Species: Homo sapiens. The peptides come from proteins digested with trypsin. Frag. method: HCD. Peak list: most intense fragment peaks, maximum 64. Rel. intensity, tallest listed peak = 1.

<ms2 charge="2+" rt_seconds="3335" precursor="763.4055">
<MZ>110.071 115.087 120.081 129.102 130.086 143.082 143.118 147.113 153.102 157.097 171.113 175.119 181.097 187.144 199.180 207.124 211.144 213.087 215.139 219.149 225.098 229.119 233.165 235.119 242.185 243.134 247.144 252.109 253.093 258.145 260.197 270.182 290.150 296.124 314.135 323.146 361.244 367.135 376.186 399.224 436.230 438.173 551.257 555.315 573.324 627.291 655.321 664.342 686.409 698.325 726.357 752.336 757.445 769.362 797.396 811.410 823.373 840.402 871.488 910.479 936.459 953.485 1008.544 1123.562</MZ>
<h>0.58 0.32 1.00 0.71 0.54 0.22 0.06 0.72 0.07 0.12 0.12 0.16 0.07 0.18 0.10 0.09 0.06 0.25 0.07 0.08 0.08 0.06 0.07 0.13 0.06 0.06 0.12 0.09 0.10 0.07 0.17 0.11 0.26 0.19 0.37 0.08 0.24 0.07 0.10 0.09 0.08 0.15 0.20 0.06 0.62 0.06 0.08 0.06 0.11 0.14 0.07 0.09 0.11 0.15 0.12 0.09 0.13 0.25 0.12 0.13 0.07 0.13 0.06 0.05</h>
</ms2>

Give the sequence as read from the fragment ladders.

A precursor at m/z 763.4055 with charge 2+ means a neutral mass of 1524.796 Da.

y ions: C-terminus first, starting mass water plus a proton (19.018):
y1 147.113: +128.095 = K
y2 260.197: +113.084 = L/I
y3 361.244: +101.047 = T
y5 573.324: +212.080 = a gap, perhaps D + P
y6 686.409: +113.085 = L/I
y7 757.445: +71.036 = A
y8 871.488: +114.043 = N
y9 1008.544: +137.056 = H
Gap between the last y ion and the whole peptide (MH+): 517.26 = a gap of unknown composition

Take a proton (1.007) as the start and read the b series from the N-terminus:
b? 143.082: +142.075 = a gap consistent with A + A
b? 290.150: +147.068 = F
b? 655.321: +365.171 = a gap of unknown composition
b? 769.362: +114.041 = N
b? 840.402: +71.040 = A
b? 953.485: +113.083 = L/I

Given the precursor mass, the b ion at 290.150 and the y ion at 1008.544 break bonds that are 228.12 apart: a gap, perhaps D + L/I, or E + V

Partial sequence: [142.075 Da]F[228.12 Da]HNAL[212.080 Da]TLK. I and L are not distinguished.

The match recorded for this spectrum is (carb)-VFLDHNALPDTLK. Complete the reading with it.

142.075: (carb)-V, 142.074 by calculation
228.12: LD, 228.111 by calculation
212.080: PD, 212.080 by calculation
Total: 1524.794 Da calculated, 1524.796 Da from the precursor.

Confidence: almost certain, 99%
Identified fragments: 110.071: imm(H); 115.087: a1+; 120.081: imm(F); 129.102: y1-H2O+; 130.086: y1-NH3+; 143.082: b1+; 147.113: y1+; 187.144: int. TL-CO; 211.144: int. LP; 213.087: int. PD; 215.139: int. TL; 225.098: int. DH-CO; 229.119: int. LD; 242.185: y2-H2O+; 252.109: int. HN; 253.093: int. DH; 260.197: y2+; 290.150: b2+; 296.124: int. PDT-H2O; 314.135: int. PDT; 323.146: int. HNA; 361.244: y3+; 367.135: int. DHN; 376.186: int. FLD; 436.230: int. HNAL; 438.173: int. DHNA; 555.315: y5-H2O+; 573.324: y5+; 655.321: b5+; 686.409: y6+; 752.336: b6-NH3+; 757.445: y7+; 769.362: b6+; 823.373: b7-NH3+; 840.402: b7+; 871.488: y8+; 936.459: b8-NH3+; 953.485: b8+; 1008.544: y9+